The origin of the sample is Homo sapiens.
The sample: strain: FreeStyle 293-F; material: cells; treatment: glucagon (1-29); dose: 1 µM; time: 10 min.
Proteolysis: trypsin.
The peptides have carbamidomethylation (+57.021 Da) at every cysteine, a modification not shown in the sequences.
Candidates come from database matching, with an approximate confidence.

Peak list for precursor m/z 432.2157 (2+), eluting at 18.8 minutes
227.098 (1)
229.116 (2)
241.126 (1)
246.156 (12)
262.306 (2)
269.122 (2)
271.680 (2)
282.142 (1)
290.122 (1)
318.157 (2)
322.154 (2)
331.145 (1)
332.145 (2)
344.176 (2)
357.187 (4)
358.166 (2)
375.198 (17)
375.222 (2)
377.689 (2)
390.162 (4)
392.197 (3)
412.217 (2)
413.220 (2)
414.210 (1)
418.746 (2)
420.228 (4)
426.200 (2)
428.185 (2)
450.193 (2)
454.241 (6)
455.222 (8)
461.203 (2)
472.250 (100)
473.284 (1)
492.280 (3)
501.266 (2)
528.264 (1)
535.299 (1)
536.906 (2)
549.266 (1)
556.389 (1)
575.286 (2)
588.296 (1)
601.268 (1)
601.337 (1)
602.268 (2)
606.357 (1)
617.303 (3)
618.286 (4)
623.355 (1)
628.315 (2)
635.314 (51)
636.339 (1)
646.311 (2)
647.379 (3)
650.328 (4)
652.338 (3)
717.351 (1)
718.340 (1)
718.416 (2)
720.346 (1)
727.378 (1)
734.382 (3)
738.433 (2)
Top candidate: EVYPEAR - 99%
PTMs: none; Formula: C38H58N10O13; Calculated mass: 862.4185 Da; Mass error: -1.9 ppm; Protein: Histone deacetylase complex subunit SAP18 (SAP18, O00422); Protein positions: 75-81; Organism: Homo sapiens
Peak identities: 246.156 y(2); 375.198 y(3); 472.250 y(4); 635.314 y(5); 318.157 y(5)(2+); 734.382 y(6); 229.116 b(2); 618.286 b(5); 357.187 y(3)-H2O; 358.166 y(3)-NH3; 454.241 y(4)-H2O; 455.222 y(4)-NH3; 617.303 y(5)-H2O; 717.351 y(6)-NH3; 461.203 YPEA internal